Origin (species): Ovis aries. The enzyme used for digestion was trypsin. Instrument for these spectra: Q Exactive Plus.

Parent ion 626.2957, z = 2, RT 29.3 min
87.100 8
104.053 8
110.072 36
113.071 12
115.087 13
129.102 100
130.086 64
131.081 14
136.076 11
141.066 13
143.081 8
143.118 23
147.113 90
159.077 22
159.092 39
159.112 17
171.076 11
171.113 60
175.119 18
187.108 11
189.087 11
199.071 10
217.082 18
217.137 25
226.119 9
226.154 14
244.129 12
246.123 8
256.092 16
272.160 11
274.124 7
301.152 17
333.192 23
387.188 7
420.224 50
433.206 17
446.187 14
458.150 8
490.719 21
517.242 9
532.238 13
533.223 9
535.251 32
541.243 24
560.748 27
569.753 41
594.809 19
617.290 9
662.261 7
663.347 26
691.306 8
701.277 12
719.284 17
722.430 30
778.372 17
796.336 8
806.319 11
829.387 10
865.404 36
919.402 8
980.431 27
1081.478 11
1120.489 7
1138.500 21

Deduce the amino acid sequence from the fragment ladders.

Precursor neutral mass is 1250.577 Da (m/z 626.2957, charge state 2+).

y series, C-terminal end first, starting from the mass of water plus a proton (19.018):
y1 147.113: +128.095 = K
y2 333.192: +186.079 = W
y3 420.224: +87.032 = S
y4 535.251: +115.027 = D
y5 663.347: +128.096 = K
y6 778.372: +115.025 = D
y7 865.404: +87.032 = S
y8 980.431: +115.027 = D
y9 1081.478: +101.047 = T
y10 1138.500: +57.022 = G
Subtracting the last y ion from MH+: 113.08 = L/I

b fragments, read from the N-terminus, starting with one proton (1.007):
b2 171.113: +170.106 = a gap (could be A + V, or G + L/I, in either order)
b3 272.160: +101.047 = T
b4 387.188: +115.028 = D
b(n) 919.402: +532.214 = a gap, not read here
End of the b ladder to MH+ - H2O: 314.17 = a gap (could be K + W, in either order)

Match = LGTDSDKDSWK, mass (calc.) = 1250.578 Da. The mass differences alone cannot distinguish L from I.

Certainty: 0.99
Peaks accounted for: 147.113 (y1); 333.192 (y2); 420.224 (y3); 535.251 (y4); 663.347 (y5); 778.372 (y6); 865.404 (y7); 433.206 (y7^2+); 980.431 (y8); 490.719 (y8^2+); 1081.478 (y9); 541.243 (y9^2+); 1138.500 (y10); 569.753 (y10^2+); 171.113 (b2); 272.160 (b3); 387.188 (b4); 919.402 (b9); 129.102 (y1-H2O); 130.086 (y1-NH3); 517.242 (y4-H2O); 532.238 (y9-H2O^2+); 1120.489 (y10-H2O); 560.748 (y10-H2O^2+); 143.118 (a2); 617.290 (precursor-H2O^2+); 131.081 (internal-GT-CO); 141.066 (internal-GT-H2O); 159.077 (internal-GT); 189.087 (internal-TD-CO); 199.071 (internal-TD-H2O); 217.082 (internal-TD); 244.129 (internal-DK); 446.187 (internal-DSDK); 159.092 (W immonium)